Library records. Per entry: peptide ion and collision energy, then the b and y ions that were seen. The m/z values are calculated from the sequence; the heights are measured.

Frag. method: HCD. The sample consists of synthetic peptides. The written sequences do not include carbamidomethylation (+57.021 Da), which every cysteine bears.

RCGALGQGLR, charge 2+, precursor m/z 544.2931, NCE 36
175.1190/100 "y1"
288.2030/2 "y2"
308.1552/7 "b6(2+)"
317.1390/4 "b2"
345.2245/7 "y3"
372.1845/2 "b7(2+)"
374.1605/4 "b3"
400.6952/11 "b8(2+)"
445.1976/15 "b4"
466.2426/1 "y9(2+)"
473.2831/5 "y4"
530.3045/35 "y5"
558.2817/34 "b5"
615.3032/27 "b6"
643.3886/15 "y6"
714.4257/10 "y7"
743.3617/31 "b7"
771.4471/59 "y8"
800.3832/63 "b8"
913.4672/31 "b9"
931.4778/81 "y9"

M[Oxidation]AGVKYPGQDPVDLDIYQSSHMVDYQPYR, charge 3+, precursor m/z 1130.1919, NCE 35
175.1190/29 "y1"
219.0798/70 "b2"
276.1013/39 "b3"
375.1697/49 "b4"
435.2350/69 "y3"
503.2646/12 "b5"
532.2475/14 "b10(2+)"
563.2936/15 "y4"
666.3279/53 "b6"
726.3569/100 "y5"
837.3725/13 "y13(2+)"
841.3839/48 "y6"
940.4523/32 "y7"
1063.4877/18 "b10"
1065.4835/11 "y17(2+)"
1071.4928/39 "y8"
1163.5441/32 "y19(2+)"
1208.5518/34 "y9"
1295.5837/31 "y10"
1362.1239/22 "y23(2+)"
1382.6157/49 "y11"
1510.6743/23 "y12"
1673.7377/27 "y13"
1901.8486/11 "y15"

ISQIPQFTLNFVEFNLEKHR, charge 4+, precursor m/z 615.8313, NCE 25
175.1190/6 "y1"
201.1234/13 "b2"
228.1380/3 "y5(3+)"
312.1779/10 "y2"
329.1819/50 "b3"
358.1893/2 "y8(3+)"
391.2121/1 "y9(3+)"
440.2349/2 "y10(3+)"
440.2728/1 "y3"
442.2660/47 "b4"
472.2591/7 "y7(2+)"
478.2492/2 "y11(3+)"
515.9439/4 "y12(3+)"
536.7803/23 "y8(2+)"
539.3188/6 "b5"
549.6265/6 "y13(3+)"
569.3154/6 "y4"
586.3146/47 "y9(2+)"
598.6493/6 "y14(3+)"
659.8488/43 "y10(2+)"
667.3774/22 "b6"
673.6864/100 "y16(3+)"
682.3995/2 "y5"
711.3811/9 "y17(3+)"
716.8702/98 "y11(2+)"
773.4122/49 "y12(2+)"
796.4424/4 "y6"
814.4457/10 "b7"
823.9361/43 "y13(2+)"
897.4703/41 "y14(2+)"
915.4935/9 "b8"
943.5108/3 "y7"
961.4996/3 "y15(2+)"
1010.0260/13 "y16(2+)"
1028.5775/2 "b9"
1072.5535/3 "y8"
1171.6218/2 "y9"